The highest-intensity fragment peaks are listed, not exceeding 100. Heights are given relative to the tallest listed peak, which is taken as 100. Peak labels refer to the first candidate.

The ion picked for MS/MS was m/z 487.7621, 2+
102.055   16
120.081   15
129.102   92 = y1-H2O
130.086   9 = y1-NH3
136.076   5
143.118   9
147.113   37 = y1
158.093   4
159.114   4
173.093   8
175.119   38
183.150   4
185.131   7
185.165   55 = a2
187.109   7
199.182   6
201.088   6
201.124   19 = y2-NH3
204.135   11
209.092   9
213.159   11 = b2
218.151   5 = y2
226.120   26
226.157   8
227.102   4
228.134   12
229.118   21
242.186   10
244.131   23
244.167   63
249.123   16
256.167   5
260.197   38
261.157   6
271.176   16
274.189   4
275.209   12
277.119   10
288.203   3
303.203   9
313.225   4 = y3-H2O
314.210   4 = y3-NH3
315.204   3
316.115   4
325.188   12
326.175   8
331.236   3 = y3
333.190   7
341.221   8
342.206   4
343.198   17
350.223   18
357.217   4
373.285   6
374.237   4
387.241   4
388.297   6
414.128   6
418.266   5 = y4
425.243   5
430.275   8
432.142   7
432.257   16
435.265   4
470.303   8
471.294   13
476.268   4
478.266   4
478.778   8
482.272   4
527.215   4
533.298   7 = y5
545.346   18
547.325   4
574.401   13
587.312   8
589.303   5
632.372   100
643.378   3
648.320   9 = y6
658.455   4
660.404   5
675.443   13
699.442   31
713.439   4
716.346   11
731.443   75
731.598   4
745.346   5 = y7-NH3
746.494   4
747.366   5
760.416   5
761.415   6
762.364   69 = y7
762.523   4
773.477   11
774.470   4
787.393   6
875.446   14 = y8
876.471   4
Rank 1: VINDDSIAK (almost certain)
Modifications: none; Chemical formula: C41H71N11O16; Matched intensity: 26%; Organism: Cellulophaga lytica; Residues the ladder does not order: none

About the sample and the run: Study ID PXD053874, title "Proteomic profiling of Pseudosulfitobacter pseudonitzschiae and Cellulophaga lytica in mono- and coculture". Species in the dataset: Cellulophaga lytica and Pseudosulfitobacter pseudonitzschiae. Recorded for this sample: material: cells from agar colonies; medium: RMAR agar (1.2% agar). Protease: trypsin. How were the spectra acquired? On Orbitrap Exploris 480, using HCD.